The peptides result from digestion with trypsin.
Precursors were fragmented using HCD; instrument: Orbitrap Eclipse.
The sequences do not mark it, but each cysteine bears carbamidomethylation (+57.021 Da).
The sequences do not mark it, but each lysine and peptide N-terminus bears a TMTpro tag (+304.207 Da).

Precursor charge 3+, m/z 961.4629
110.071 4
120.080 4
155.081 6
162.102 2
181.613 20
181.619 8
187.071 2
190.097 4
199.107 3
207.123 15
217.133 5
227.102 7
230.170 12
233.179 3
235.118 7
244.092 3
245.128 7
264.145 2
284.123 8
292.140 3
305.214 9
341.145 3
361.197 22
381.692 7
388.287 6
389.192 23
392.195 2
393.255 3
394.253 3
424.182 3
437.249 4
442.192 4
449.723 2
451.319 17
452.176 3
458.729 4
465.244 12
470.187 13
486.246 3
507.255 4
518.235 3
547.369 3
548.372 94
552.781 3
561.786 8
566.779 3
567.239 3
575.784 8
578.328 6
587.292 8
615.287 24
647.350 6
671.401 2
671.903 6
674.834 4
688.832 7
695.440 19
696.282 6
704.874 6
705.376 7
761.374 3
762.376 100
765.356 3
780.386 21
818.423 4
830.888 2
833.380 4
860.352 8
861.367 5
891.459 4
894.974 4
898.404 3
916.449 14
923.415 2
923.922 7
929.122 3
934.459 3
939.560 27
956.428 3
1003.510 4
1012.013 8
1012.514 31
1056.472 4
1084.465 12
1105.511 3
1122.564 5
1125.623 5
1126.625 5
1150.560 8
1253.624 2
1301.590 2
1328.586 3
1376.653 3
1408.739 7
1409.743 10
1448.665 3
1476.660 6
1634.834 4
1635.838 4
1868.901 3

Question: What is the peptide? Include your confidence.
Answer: CLS(ph)DPGPHPEPGEGEPFFPK, high, 99%

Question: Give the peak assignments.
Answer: 451.319 (y1), 548.372 (y2), 695.440 (y3), 939.560 (y5), 1125.623 (y7), 1408.739 (y10), 704.874 (y10++), 1634.834 (y12), 1012.013 (y16++), 465.244 (b1), 578.328 (b2), 860.352 (b4), 1003.510 (y16-NH3++), 647.350 (b3-H3PO4), 762.376 (b4-H3PO4), 916.449 (b6-H3PO4), 1150.560 (b8-H3PO4), 575.784 (b8-H3PO4++), 1376.653 (b10-H3PO4), 688.832 (b10-H3PO4++), 923.415 (b15-H3PO4++), 437.249 (a1), 155.081 (int PG), 187.071 (int GE), 199.107 (int PE-CO), 207.123 (int PH-CO), 217.133 (int PF-CO), 227.102 (int PE), 235.118 (int PH), 244.092 (int GEG), 245.128 (int PF), 284.123 (int EPG), 292.140 (int GPH), 341.145 (int PGEG), 389.192 (int PGPH), 392.195 (int PFF), 470.187 (int PGEGE), 486.246 (int PGPHP), 567.239 (int PEPGEG), 615.287 (int PGPHPE), 110.071 (imm(H)), 120.080 (imm(F)), 305.214 (whole tag), 705.376 (y10++ iso1), 1126.625 (y7 iso1), 1409.743 (y10 iso1), 1635.838 (y12 iso1)

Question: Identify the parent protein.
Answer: Sodium/hydrogen exchanger 1 (SLC9A1, P19634), residues 794 to 813.

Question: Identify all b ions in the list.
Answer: b1, b2 and b4.